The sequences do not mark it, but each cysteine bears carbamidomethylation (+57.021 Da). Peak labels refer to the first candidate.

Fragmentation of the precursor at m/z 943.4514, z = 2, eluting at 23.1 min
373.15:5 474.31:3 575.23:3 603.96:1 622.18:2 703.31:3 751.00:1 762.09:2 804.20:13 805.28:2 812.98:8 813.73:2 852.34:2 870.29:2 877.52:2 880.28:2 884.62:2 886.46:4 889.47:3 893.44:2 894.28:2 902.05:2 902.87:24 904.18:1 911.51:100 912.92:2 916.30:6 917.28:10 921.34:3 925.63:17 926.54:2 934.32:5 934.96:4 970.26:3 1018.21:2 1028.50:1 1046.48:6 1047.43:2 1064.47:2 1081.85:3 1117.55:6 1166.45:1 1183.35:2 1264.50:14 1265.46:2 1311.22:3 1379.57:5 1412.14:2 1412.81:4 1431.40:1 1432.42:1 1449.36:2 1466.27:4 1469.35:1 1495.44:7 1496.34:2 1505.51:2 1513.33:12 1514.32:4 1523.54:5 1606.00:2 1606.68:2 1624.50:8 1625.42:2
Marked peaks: [(373.15, "y3"), (474.31, "y4"), (575.23, "y5"), (703.31, "y6"), (804.20, "y7"), (917.28, "y8"), (1046.48, "y9"), (1117.55, "y10"), (1264.50, "y11"), (1379.57, "y12"), (1523.54, "y14"), (1624.50, "y15"), (812.98, "y15++"), (886.46, "y16++"), (622.18, "b6"), (1513.33, "b14"), (1505.51, "y14-H2O"), (1064.47, "b10-H2O"), (1495.44, "b14-H2O"), (934.32, "prec-H2O++"), (805.28, "y7 isotope"), (1047.43, "y9 isotope"), (1265.46, "y11 isotope"), (1496.34, "b14-H2O isotope"), (1514.32, "b14 isotope"), (1625.42, "y15 isotope")]
First choice: NM[Oxidation]TGSDFAEITKTTPEK (confidence 99%)
Calculated monoisotopic mass: 1884.8775 Da
Mass error: +5.7 ppm
Cleavages seen: 13 of 16
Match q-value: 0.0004
Neutral mass: 1884.888 Da
Order taken from the database: G4-S5, P15-K17

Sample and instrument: This one is from Trichococcus patagoniensis. Recorded for this sample: strain: DSM 18806T; material: cells; treatment: growth at 30 °C; extract: French press lysate, in-gel tryptic digest; fraction: gel slice c. Cleaved with trypsin. Fragmentation: CID; instrument: LTQ Orbitrap. Fragment m/z values are accurate only to about 0.5.